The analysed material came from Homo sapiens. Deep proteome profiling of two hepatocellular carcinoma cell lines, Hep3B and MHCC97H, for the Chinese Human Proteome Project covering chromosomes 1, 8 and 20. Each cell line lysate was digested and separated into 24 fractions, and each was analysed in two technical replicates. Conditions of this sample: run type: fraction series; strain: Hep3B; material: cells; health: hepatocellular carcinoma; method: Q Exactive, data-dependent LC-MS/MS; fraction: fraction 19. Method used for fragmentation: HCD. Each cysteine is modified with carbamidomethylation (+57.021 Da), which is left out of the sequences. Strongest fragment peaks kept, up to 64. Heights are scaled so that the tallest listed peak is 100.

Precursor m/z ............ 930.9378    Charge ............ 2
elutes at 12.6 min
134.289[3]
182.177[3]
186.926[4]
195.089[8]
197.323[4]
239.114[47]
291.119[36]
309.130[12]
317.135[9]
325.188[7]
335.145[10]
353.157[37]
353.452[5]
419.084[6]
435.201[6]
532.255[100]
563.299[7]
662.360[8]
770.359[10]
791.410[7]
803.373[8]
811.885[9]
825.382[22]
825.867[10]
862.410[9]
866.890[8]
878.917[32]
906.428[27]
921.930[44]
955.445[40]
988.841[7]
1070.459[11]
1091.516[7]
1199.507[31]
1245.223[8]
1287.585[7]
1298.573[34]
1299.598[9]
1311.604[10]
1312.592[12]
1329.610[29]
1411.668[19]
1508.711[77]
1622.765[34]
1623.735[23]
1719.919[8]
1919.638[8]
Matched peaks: 532.255 (y4), 1508.711 (y13), 239.114 (b2), 921.930 (p-H2O^2), 955.445 (y8), 353.157 (b3), 1298.573 (y11), 1622.765 (y14), 1199.507 (y10), 1329.610 (b12), 906.428 (b8), 1411.668 (y12), 1312.592 (b12-NH3), 1070.459 (y9), 1311.604 (b12-H2O), 770.359 (y6), 335.145 (b3-H2O), 811.885 (y14^2), 862.410 (y15^2), 662.360 (b6), 803.373 (y14-NH3^2), 791.410 (b7), 563.299 (b5), 325.188 (internal-NPI), 1091.516 (b10), 435.201 (y3)
Likeliest peptide: HTNPIVEN[Deamidated]GQTHPCQK - almost certain, 99%
Elemental formula: C77H121N25O27S; Error: +1.4 ppm; Share of listed intensity explained: 73%; Observed mass: 1859.861 Da; Stretches of unproven order: G9-Q10, T11-H12, C14-K16